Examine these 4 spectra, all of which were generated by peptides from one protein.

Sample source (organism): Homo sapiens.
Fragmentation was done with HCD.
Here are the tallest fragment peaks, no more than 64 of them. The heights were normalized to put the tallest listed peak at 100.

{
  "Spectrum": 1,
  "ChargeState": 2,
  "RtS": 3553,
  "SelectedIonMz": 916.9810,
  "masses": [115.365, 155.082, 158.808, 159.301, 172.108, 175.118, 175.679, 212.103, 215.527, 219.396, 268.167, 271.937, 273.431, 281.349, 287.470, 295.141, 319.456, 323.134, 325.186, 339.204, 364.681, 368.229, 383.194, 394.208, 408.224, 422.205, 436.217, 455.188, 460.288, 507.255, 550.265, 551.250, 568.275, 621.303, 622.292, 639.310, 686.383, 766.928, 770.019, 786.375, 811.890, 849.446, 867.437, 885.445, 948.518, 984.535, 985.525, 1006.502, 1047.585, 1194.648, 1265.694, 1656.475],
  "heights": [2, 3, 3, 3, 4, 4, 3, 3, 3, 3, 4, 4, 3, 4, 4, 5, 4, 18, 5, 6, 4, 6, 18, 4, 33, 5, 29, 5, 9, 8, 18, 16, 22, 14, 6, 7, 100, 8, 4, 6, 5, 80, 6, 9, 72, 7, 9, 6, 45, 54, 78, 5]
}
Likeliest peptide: DQGPGIAFVVYPEALTR - 0.99
Matched peaks:
internal GP: 155.082
y1: 175.118
internal GPG: 212.103
internal PGI: 268.167
internal GPGI: 325.186
internal PGIA: 339.204
b5: 455.188
y4: 460.288
b6-H2O: 550.265
b6-NH3: 551.250
b6: 568.275
b7-H2O: 621.303
b7: 639.310
y6: 686.383
y14²⁺: 766.928
b8: 786.375
y7: 849.446
b9-H2O: 867.437
b9: 885.445
y8: 948.518
y9: 1047.585
y10: 1194.648
y11: 1265.694

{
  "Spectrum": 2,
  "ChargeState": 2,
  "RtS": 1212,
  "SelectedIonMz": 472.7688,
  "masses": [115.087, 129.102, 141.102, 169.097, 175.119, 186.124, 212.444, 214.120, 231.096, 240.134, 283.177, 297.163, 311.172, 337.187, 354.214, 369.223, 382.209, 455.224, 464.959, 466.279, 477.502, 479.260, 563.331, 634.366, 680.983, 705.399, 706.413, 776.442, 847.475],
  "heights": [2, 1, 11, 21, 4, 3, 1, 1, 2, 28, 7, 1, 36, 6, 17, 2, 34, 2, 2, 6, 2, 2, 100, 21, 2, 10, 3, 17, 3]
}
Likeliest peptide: PAAAAPPPPR - 0.99
Matched peaks:
a2: 141.102
b2: 169.097
y1: 175.119
internal AAA: 214.120
b3: 240.134
a4: 283.177
b4: 311.172
internal AAPP: 337.187
a5: 354.214
y3: 369.223
b5: 382.209
y4: 466.279
b6: 479.260
y5: 563.331
y6: 634.366
y7: 705.399
y8: 776.442
y9: 847.475

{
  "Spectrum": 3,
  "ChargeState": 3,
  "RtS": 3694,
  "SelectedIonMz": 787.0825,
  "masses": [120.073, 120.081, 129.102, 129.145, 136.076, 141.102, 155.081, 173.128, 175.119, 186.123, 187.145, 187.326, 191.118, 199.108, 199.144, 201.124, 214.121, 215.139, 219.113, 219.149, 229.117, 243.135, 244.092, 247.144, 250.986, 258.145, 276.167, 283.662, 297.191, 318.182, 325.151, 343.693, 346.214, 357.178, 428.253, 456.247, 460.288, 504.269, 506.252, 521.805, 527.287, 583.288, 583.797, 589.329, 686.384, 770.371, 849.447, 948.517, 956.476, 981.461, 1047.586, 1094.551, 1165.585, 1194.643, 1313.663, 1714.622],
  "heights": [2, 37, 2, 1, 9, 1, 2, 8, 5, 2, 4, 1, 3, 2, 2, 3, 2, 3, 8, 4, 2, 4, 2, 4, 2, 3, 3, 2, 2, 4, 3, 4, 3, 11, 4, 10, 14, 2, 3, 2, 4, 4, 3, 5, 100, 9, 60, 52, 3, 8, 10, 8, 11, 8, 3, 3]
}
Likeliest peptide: IENVADQGPGIAFVVYPEALTR - 0.99
Matched peaks:
imm F: 120.081
imm Y: 136.076
internal GP: 155.081
y1: 175.119
y3-H2O²⁺: 186.123
internal AF-CO: 191.118
internal VV: 199.144
a2: 215.139
internal AF: 219.113
internal FV-CO: 219.149
b2: 243.135
internal EN: 244.092
internal FV: 247.144
y2: 276.167
internal AFV: 318.182
y6²⁺: 343.693
internal FVV: 346.214
b3: 357.178
a4: 428.253
b4: 456.247
y4: 460.288
b5: 527.287
y5: 589.329
y6: 686.384
b7: 770.371
y7: 849.447
y8: 948.517
b10: 981.461
y9: 1047.586
b11: 1094.551
b12: 1165.585
y10: 1194.643

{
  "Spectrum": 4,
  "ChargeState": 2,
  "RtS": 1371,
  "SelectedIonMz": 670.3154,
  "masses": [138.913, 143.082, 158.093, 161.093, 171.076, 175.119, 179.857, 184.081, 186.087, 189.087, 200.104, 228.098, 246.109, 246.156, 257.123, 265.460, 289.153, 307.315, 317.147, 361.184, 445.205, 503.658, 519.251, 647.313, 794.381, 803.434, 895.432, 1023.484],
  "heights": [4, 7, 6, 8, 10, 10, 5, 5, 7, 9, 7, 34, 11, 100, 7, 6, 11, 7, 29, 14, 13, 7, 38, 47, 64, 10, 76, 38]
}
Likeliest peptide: STGAQTFQSADAR - 0.99
Matched peaks:
y1-NH3: 158.093
a2: 161.093
b2-H2O: 171.076
y1: 175.119
b2: 189.087
internal AQ: 200.104
b3-H2O: 228.098
b3: 246.109
y2: 246.156
internal GAQ: 257.123
a4: 289.153
b4: 317.147
y3: 361.184
b5: 445.205
y5: 519.251
y6: 647.313
y7: 794.381
y8: 895.432
y9: 1023.484

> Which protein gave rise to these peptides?
Sodium- and chloride-dependent glycine transporter 2 (SLC6A5, Q9Y345).

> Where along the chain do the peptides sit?
PAAAAPPPPR (41-50), STGAQTFQSADAR (56-68), IENVADQGPGIAFVVYPEALTR (535-556), DQGPGIAFVVYPEALTR (540-556).

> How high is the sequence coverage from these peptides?
The covered part amounts to 45 of 797 residues (6%).